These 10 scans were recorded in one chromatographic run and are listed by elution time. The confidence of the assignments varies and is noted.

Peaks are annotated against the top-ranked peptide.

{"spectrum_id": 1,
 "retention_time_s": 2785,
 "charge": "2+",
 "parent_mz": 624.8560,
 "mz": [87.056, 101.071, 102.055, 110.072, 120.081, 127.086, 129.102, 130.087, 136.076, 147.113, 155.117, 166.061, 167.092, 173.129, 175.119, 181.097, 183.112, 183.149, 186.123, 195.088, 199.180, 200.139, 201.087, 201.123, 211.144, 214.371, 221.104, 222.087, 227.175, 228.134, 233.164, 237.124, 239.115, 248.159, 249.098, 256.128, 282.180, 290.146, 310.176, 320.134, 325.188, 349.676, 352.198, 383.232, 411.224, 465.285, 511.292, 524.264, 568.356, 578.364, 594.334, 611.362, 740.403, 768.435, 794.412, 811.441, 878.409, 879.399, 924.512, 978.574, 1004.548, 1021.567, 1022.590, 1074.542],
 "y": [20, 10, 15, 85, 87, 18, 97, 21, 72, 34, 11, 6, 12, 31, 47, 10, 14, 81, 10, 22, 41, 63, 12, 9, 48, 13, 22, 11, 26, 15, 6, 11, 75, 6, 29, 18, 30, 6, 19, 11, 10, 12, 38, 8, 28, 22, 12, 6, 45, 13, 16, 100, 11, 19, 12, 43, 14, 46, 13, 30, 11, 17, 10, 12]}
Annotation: a1 87.056, immonium E 102.055, y1 175.119, a2 200.139, b2 228.134, int(PLA) 282.180, b3 325.188, int(PLAE) 411.224, y9^2+ 511.292, y5-NH3 594.334, y5 611.362, y6 740.403, y7-NH3 794.412, y7 811.441, y9-NH3 1004.548
What it could be:
#1 NLPLAEPPAK(carb)R	fairly high
Formula: C55H93N17O16 | Precursor error: -0.9 ppm | Cleavages seen: 6 of 10 | Residues whose order the peaks leave open: N1-L2, P7-K10

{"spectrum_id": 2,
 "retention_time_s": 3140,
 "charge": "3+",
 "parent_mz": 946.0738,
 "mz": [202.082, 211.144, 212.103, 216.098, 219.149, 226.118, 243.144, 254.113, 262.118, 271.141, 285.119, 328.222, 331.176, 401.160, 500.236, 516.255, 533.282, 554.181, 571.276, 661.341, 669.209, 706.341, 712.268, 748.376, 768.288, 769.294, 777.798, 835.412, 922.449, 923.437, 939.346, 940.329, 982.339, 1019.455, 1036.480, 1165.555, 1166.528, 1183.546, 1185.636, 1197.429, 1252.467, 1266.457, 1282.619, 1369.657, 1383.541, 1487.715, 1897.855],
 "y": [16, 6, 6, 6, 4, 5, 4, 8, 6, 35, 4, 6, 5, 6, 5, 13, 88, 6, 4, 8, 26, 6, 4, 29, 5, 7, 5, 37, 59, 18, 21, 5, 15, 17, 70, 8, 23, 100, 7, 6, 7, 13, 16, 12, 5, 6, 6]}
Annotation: int(NS) 202.082, int(PGG) 212.103, int(TN) 216.098, int(QP) 226.118, a3 243.144, b3-NH3 254.113, int(FN) 262.118, b3 271.141, y6^2+ 331.176, y5-NH3 516.255, y5 533.282, y6 661.341, y7 748.376, b15-NH3^2+ 769.294, b15^2+ 777.798, y8 835.412, y9 922.449, b9 939.346, y10-NH3 1019.455, y10 1036.480, y11-H2O 1165.555, y11-NH3 1166.528, y11 1183.546, b12 1252.467, y12 1282.619, y13 1369.657, y18 1897.855
What it could be:
#1 NGVN(deam)GDEHDPTDTNSVFNSSSQPGGFR	medium

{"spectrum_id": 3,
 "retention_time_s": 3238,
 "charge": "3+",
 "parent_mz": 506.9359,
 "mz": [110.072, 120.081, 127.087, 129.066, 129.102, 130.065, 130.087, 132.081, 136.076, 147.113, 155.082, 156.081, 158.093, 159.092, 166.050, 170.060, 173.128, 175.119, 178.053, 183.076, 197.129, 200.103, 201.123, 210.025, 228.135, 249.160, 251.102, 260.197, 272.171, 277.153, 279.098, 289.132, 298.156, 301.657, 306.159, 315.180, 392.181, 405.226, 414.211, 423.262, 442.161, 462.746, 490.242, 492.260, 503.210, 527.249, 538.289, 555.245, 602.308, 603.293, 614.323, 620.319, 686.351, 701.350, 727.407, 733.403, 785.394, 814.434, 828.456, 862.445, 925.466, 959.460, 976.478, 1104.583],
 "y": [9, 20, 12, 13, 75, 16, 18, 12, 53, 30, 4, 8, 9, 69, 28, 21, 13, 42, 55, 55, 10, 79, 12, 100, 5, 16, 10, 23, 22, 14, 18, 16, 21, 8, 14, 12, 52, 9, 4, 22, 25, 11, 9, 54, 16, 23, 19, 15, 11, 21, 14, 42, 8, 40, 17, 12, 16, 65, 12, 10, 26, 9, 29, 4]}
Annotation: b2 129.066, y1-NH3 158.093, immonium W 159.092, y1 175.119, b3 228.135, y2-NH3 289.132, y5-H2O^2+ 301.657, y2 306.159, y3 405.226, b4 414.211, y4 492.260, y5-H2O 602.308, y5-NH3 603.293, y5 620.319, y6 733.403, b7 785.394, y7 862.445, y8-NH3 959.460, y9 1104.583
What it could be:
#1 AGVWKNELQSVMR at M+1	high
Formula: C66H108N20O19S | Cleavages seen: 10 of 12 | Residues whose order the peaks leave open: A1-G2, K5-N6

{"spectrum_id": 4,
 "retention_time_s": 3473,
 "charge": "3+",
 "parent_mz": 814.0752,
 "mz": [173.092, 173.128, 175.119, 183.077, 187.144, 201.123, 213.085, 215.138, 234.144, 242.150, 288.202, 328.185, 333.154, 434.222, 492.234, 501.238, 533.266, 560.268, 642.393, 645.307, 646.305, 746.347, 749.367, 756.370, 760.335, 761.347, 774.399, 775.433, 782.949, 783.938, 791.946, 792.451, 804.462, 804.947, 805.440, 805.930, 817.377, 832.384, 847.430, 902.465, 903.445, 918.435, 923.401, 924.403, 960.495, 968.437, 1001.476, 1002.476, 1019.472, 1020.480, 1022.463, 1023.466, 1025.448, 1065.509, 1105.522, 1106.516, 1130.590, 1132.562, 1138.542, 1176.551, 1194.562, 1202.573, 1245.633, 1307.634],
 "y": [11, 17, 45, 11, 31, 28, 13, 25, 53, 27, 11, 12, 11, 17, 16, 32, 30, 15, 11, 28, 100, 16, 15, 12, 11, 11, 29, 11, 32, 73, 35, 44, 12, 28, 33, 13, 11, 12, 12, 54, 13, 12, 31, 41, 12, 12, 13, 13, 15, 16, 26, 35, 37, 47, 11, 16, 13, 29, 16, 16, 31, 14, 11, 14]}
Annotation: y3-H2O^2+ 173.092, y2 234.144, y4 434.222, b9-H2O^2+ 501.238, y10^2+ 533.266, y6 646.305, b6 746.347, y7 774.399, b7 817.377, y16^2+ 847.430, y9 902.465, b8 918.435, b9-H2O 1001.476, b9-NH3 1002.476, b9 1019.472, b9 iso1 1020.480, y10 1065.509, b10 1132.562, b21-NH3^2+ 1138.542, y11-H2O 1176.551, y11 1194.562, b11 1245.633, y12 1307.634
What it could be:
#1 KNQM(ox)DIATTLLEYGAKPDAESK at M+1	high
Formula: C104H171N27O38S | Cleavages seen: 12 of 21 | Residues whose order the peaks leave open: K1-I6, G14-A15, P17-D18, A19-E20, S21-K22

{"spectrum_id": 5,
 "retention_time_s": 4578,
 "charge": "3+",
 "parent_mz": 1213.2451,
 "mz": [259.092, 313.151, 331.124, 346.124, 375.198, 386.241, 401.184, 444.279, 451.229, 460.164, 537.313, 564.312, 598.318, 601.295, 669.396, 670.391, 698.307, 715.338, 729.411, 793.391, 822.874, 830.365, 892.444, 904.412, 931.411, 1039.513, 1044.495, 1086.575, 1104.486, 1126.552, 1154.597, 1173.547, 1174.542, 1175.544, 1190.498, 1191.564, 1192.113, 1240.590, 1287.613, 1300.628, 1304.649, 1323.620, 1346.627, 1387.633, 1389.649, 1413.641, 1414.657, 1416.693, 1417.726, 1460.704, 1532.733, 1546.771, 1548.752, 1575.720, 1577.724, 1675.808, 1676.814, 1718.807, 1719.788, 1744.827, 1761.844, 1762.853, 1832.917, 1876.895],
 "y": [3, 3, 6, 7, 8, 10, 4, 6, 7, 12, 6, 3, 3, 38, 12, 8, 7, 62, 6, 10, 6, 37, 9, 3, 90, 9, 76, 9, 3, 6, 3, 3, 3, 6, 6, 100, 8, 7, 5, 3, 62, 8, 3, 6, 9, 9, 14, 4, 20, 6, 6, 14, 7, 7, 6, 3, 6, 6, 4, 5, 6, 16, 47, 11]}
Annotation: int(EE) 259.092, int(NSE) 331.124, int(SEE) 346.124, y3 375.198, b3 386.241, int(NSEE) 460.164, b5-H2O 598.318, y5 601.295, y6-NH3 698.307, y6 715.338, b6 729.411, b14-H2O^2+ 822.874, y7 830.365, y8 931.411, y9 1044.495, y10-H2O 1173.547, y10-NH3 1174.542, y10 1191.564, y11-NH3 1287.613, y11 1304.649, y12 1417.726, b12 1460.704, y13 1546.771, b13 1575.720, y14 1675.808, y14 iso1 1676.814, b15-NH3 1744.827, b15 1761.844, y15 1762.853, y16 1876.895
What it could be:
#1 TIK(carb)TEIEKNC(cam)EADSVNSEEILFLTDNPEEAR	fairly high
Formula: C152H245N41O60S | Precursor error: +0.9 ppm | Cleavages seen: 17 of 30 | Residues whose order the peaks leave open: T1-K3, T4-I6, E7-A12, S14-V15, P27-E28, E29-R31

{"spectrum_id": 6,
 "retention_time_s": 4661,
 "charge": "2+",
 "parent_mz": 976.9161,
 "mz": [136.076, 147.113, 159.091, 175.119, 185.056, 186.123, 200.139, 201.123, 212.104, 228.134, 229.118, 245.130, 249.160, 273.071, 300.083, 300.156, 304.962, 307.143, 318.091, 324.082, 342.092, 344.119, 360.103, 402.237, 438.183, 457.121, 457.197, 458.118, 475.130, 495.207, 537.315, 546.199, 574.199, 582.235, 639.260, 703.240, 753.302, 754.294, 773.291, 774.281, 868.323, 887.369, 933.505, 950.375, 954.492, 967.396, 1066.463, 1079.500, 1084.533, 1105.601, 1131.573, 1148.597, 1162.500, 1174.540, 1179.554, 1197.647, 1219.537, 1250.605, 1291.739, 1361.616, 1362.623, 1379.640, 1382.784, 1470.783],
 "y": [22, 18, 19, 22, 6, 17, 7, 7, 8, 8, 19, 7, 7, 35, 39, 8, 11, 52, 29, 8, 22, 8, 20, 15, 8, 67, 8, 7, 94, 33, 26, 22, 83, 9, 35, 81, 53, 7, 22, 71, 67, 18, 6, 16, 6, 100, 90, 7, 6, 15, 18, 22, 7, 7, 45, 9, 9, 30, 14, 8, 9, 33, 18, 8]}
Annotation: no assignments
What it could be: none found

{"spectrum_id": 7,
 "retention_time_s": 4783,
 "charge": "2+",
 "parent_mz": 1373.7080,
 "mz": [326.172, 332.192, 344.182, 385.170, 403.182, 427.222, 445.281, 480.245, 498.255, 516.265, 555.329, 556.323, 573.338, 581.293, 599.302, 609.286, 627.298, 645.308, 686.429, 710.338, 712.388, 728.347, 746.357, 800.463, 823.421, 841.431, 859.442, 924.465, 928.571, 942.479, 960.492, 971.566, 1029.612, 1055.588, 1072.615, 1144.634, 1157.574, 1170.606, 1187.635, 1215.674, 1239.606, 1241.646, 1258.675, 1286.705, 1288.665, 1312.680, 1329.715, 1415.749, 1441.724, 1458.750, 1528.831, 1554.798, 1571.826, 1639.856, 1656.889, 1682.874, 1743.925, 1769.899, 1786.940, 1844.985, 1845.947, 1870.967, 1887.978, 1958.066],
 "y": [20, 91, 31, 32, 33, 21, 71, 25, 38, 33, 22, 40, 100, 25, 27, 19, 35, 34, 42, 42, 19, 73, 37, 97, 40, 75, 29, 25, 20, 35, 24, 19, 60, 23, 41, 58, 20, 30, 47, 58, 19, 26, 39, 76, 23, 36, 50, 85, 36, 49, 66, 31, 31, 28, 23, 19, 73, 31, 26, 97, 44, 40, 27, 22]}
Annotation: int(TEL-H2O) 326.172, y3 332.192, int(TEL) 344.182, b4-H2O 385.170, b4 403.182, y4 445.281, b5-H2O 498.255, b5 516.265, y5 573.338, b6-H2O 627.298, b6 645.308, y6 686.429, b7-H2O 728.347, b7 746.357, y7 800.463, b8-H2O 841.431, b8 859.442, b9-H2O 942.479, b9 960.492, y8 971.566, y9-NH3 1055.588, y9 1072.615, b11-H2O 1157.574, y10-NH3 1170.606, y10 1187.635, y11-NH3 1241.646, y11 1258.675, b12 1288.665, y12-NH3 1312.680, y12 1329.715, y13-NH3 1441.724, y13 1458.750, y14-NH3 1554.798, y14 1571.826, y15-NH3 1682.874, y16-NH3 1769.899, y16 1786.940, y17-NH3 1870.967, y17 1887.978
What it could be:
#1 ATTELETLTSQLEAADTK(carb)NIQLGQK	fairly high
Formula: C115H196N32O45 | Precursor error: -0.6 ppm | Cleavages seen: 18 of 24 | Residues whose order the peaks leave open: A1-E4, S10-Q11, G23-K25

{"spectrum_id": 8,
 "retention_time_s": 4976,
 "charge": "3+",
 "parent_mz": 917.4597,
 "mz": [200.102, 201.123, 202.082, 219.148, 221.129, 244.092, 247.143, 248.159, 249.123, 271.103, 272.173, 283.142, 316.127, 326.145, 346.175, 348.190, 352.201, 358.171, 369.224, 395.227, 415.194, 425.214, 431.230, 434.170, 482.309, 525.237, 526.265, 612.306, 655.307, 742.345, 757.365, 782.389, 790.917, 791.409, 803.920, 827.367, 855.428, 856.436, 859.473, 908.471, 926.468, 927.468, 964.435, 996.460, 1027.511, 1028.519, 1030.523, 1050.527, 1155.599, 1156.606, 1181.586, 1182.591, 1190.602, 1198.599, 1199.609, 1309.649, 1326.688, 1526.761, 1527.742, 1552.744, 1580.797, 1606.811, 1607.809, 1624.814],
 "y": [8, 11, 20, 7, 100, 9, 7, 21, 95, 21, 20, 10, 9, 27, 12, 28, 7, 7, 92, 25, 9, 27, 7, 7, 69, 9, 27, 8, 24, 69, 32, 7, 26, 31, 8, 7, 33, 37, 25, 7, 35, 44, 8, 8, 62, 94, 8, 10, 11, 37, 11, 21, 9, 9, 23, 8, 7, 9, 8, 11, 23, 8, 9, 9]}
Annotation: no assignments
What it could be: not identified

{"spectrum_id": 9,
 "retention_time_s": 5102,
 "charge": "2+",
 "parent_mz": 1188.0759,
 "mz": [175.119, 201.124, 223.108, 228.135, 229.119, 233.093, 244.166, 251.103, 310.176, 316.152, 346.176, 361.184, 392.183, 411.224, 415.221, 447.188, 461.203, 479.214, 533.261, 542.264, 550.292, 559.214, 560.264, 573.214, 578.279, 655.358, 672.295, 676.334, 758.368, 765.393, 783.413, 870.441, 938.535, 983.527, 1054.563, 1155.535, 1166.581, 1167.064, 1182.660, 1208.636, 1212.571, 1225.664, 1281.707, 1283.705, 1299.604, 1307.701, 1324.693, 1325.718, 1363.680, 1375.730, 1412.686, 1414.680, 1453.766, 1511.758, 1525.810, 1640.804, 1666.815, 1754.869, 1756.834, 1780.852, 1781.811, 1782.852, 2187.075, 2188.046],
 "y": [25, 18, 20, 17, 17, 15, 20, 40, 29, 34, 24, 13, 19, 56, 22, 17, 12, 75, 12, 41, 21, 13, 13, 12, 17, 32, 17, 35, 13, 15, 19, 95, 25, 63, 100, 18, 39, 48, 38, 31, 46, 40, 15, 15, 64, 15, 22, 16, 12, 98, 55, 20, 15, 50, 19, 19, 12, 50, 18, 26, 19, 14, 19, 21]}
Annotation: no assignments
What it could be: none found

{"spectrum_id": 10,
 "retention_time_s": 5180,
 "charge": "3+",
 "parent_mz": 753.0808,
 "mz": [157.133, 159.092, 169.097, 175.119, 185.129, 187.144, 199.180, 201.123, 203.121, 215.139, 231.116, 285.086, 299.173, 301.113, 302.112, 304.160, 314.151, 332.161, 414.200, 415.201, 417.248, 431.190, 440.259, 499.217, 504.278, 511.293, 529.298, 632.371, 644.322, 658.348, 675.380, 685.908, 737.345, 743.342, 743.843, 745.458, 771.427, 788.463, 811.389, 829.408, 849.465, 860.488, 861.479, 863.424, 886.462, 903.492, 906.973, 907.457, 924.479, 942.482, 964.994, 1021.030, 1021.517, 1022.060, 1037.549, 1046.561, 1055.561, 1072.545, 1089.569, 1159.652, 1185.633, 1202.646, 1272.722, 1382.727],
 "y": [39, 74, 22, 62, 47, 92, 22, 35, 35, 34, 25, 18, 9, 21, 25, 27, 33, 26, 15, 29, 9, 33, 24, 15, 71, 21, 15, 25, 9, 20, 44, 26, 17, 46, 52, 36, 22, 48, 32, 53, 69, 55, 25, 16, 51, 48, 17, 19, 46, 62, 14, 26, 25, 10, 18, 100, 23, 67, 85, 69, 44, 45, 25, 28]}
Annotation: a2 157.133, immonium W 159.092, y1 175.119, b2 185.129, int(SL) 201.123, int(GQL) 299.173, int(DGQ) 301.113, int(WD) 302.112, y2 304.160, int(DGQL) 414.200, int(IWD) 415.201, y3 417.248, y4 504.278, b6-H2O 511.293, b6 529.298, b7 644.322, y5-NH3 658.348, y5 675.380, y6-NH3 771.427, y6 788.463, b9-H2O 811.389, b9 829.408, y7-NH3 886.462, y7 903.492, b10-H2O 924.479, b10 942.482, b11-H2O 1037.549, b11 1055.561, y8-NH3 1072.545, y8 1089.569, y9-NH3 1185.633, y9 1202.646
What it could be:
#1 IATSGVDGQLIIWDIK(carb)SLER	fairly high
Formula: C100H165N27O32 | Precursor error: +4.1 ppm | Cleavages seen: 14 of 19 | Residues whose order the peaks leave open: I1-A2, T3-V6, G8-Q9

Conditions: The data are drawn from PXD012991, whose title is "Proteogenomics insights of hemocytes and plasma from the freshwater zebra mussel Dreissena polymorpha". This sample is of Dreissena polymorpha origin. Proteins were digested with trypsin. The measurements were made on Q Exactive.